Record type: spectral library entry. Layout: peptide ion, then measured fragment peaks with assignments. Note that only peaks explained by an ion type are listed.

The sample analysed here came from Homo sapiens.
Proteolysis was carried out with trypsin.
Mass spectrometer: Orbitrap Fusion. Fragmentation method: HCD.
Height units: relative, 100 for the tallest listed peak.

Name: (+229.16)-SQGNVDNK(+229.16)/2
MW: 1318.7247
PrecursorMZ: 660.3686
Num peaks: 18
230.170 100 cleaved tag
317.201 5 b1
376.275 22 y1
417.263 2 a2
445.253 2 b2
472.303 2 y2-18
490.317 11 y2
588.333 2 a4
605.348 3 y3
616.328 5 b4
651.374 7 parent-18(2+)
651.858 8 parent-17(2+)
687.391 3 y4-17
715.394 4 b5
830.416 10 b6
875.478 3 y6
944.468 4 b7
1003.522 3 y7
Confidence: 98%

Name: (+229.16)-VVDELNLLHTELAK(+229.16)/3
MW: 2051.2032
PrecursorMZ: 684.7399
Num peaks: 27
230.169 69 cleaved tag
329.237 9 b1
344.182 5 int TEL
368.155 5 int HTE
376.274 100 y1
428.308 5 b2
447.311 32 y2
455.273 21 y6-18(2+)
464.272 15 y6(2+)
543.331 20 b3
560.396 25 y3
672.375 44 b4
682.391 4 b10(2+)
689.440 29 y4
746.915 4 b11(2+)
755.451 12 y11(2+)
772.464 6 y5-18
785.456 29 b5
790.483 48 y5
871.505 6 a6
899.499 80 b6
909.544 5 y6-18
927.544 21 y6
984.591 5 a7
1012.588 33 b7
1040.625 10 y7
1125.654 18 b8
Confidence: 99%